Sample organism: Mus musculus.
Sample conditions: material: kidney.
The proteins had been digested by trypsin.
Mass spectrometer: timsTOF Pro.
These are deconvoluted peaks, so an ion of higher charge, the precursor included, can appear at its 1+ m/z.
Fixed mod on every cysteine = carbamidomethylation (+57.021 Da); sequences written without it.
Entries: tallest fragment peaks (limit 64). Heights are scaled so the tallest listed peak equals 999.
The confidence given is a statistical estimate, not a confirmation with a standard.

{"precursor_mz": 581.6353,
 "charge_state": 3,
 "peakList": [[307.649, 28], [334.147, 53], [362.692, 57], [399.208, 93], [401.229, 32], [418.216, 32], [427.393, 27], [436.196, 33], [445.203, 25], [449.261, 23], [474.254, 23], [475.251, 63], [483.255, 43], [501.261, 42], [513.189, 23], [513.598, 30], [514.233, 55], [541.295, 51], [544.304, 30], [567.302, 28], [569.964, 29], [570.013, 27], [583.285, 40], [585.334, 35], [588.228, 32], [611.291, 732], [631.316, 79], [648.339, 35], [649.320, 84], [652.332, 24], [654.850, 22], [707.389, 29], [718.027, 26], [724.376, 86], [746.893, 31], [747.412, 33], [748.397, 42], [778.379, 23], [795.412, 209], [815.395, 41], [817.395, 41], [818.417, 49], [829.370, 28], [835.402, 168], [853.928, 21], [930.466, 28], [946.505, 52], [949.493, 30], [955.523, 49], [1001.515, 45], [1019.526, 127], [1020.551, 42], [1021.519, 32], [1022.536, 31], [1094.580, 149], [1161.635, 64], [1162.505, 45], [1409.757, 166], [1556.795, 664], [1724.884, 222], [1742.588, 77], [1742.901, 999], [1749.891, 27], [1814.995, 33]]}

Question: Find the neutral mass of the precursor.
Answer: A neutral mass of 1741.884 Da follows from (m/z − 1.00728) × 3.

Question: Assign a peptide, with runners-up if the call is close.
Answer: {"SVM(ox)TK(hib)WLAIPDHSR": "85%"}

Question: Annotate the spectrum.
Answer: 334.15 (b3); 362.69 (y6^2); 399.21 (y3); 501.26 (b8-H2O^2); 514.23 (y4); 611.29 (y5); 631.32 (b5-H2O); 649.32 (b5); 654.85 (y10^2); 724.38 (y6); 778.38 (y7-NH3); 795.41 (y7); 817.40 (b6-H2O); 835.40 (b6); 930.47 (b7-H2O); 955.52 (b8-CH4SO); 1001.52 (b8-H2O); 1019.53 (b8); 1094.58 (y9); 1409.76 (y11); 1556.80 (y12); 1742.90 (precursor)

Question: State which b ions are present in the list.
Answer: b3, b5, b6 and b8.

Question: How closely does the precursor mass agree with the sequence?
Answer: The m/z calculates to 581.6347, so the error is +1.1 ppm.